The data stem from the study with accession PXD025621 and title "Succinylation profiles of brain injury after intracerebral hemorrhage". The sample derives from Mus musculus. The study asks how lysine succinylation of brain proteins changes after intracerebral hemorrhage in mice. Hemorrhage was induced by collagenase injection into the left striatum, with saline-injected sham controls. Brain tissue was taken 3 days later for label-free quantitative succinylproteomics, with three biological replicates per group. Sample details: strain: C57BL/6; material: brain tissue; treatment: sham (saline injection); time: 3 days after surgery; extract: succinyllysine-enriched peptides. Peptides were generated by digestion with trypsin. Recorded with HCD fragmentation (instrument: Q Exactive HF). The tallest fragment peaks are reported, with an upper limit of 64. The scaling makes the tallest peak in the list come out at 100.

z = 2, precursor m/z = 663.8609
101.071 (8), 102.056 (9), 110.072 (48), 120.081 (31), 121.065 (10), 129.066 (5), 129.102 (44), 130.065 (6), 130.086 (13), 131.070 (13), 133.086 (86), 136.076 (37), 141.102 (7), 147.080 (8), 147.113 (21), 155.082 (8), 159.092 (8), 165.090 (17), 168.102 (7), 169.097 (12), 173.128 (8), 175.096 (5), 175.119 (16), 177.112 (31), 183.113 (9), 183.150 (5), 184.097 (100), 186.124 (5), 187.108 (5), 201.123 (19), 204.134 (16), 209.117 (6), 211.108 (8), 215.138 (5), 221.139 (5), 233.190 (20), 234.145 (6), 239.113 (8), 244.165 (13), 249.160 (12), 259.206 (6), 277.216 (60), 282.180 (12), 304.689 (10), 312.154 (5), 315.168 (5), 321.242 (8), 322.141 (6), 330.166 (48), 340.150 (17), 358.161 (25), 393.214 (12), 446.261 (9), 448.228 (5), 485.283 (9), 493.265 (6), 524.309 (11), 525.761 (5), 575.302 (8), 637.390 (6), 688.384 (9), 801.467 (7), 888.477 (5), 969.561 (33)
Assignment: K[+100.0160]EPALLELEGK - near certain
Modifications: succinylation on K1
Elemental formula: C59H99N13O21
Calculated monoisotopic mass: 1325.7078 Da
Precursor error: -0.5 ppm
Explained intensity: 32%
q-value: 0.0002
From protein: Adenylyl cyclase-associated protein 1 (Cap1, P40124)
Position in protein: 316-326
Neutral mass: 1325.707 Da
Assignments:
* 330.166 = a2
* 129.102 = y1-H2O
* 969.561 = y9
* 358.161 = b2
* 147.113 = y1
* 201.123 = a1
* 340.150 = b2-H2O
* 204.134 = y2
* 130.086 = y1-NH3
* 282.180 = internal PAL
* 524.309 = internal PALLE
* 446.261 = y4
* 102.056 = immonium E
* 485.283 = y9²⁺
* 688.384 = y6
* 575.302 = y5
* 801.467 = y7
* 637.390 = internal PALLEL
* 187.108 = y2-NH3
* 186.124 = y2-H2O
* 315.168 = y3-H2O